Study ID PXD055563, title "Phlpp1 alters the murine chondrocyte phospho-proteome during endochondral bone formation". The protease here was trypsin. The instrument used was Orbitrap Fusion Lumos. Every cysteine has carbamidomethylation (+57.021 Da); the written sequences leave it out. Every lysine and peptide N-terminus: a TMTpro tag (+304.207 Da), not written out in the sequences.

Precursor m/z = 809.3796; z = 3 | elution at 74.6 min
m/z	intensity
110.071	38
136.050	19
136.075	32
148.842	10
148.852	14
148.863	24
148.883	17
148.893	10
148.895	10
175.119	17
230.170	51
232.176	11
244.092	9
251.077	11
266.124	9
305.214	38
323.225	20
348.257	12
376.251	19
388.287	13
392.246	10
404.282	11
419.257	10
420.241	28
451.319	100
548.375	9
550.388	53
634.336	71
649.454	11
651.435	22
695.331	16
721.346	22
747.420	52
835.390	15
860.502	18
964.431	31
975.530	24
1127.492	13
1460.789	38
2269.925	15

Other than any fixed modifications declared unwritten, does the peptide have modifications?
No modifications to list.

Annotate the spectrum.
451.319 [y1]; 550.388 [y2]; 649.454 [y3]; 420.241 [b1]; 721.346 [b3]; 835.390 [b4]; 964.431 [b5]; 1127.492 [b6]; 392.246 [a1]; 136.075 [immonium Y]; 305.214 [whole tag]

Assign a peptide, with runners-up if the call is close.
DWDNEYCSNECVVK, 99%

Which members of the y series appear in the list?
y1, y2 and y3.

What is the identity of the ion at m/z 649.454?
m/z 649.454 = y3; the last 3 residues (VVK), charge 1+.

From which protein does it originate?
TOX high mobility group box family member 4 (Tox4, Q8BU11), residues 584 to 597.

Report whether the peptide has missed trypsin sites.
Zero.